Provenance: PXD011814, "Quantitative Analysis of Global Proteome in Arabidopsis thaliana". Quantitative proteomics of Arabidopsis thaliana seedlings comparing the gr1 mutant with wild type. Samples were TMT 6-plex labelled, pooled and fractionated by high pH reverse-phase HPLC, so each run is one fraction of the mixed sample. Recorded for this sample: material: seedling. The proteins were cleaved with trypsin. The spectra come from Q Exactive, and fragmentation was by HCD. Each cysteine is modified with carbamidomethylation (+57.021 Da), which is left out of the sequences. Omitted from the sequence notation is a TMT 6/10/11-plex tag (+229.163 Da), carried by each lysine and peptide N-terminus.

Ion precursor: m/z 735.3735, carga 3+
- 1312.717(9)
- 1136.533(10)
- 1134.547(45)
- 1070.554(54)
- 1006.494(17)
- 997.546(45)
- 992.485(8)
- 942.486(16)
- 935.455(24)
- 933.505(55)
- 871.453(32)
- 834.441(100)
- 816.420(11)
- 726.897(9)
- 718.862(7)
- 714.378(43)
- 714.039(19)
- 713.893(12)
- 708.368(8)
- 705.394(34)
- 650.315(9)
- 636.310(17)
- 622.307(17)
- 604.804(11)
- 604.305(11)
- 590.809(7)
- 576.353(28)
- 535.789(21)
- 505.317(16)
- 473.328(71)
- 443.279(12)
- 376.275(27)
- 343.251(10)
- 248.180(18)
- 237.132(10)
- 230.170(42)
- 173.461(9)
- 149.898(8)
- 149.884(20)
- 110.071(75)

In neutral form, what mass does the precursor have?
Result 2203.099 Da; calc: (m/z − 1.00728) × 3.

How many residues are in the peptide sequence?
15 amino acid residues.

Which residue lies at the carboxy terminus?
Lysine, written K.

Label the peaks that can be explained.
  110.071 imm(H)
  230.170 tag ion
  237.132 internal HV
  343.251 b1
  376.275 y1
  505.317 y2
  535.789 y7²⁺
  576.353 y3
  590.809 y8-H2O²⁺
  636.310 b9²⁺
  650.315 b3
  705.394 y4
  714.039 prec-CH4SO³⁺
  714.378 prec-CH4SO³⁺ iso1
  816.420 y5-H2O
  834.441 y5
  871.453 b6-CH4SO
  933.505 y6
  935.455 b6
  942.486 b7-CH4SO
  1006.494 b7
  1070.554 y7
  1134.547 b8

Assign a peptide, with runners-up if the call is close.
#1 ICM[Oxidation]LGDAQHVEEAEK: very high

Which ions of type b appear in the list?
b1, b3, b6, b7, b8 and b9.

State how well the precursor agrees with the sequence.
Since the calculated m/z is 735.3746, the error works out to -1.5 ppm.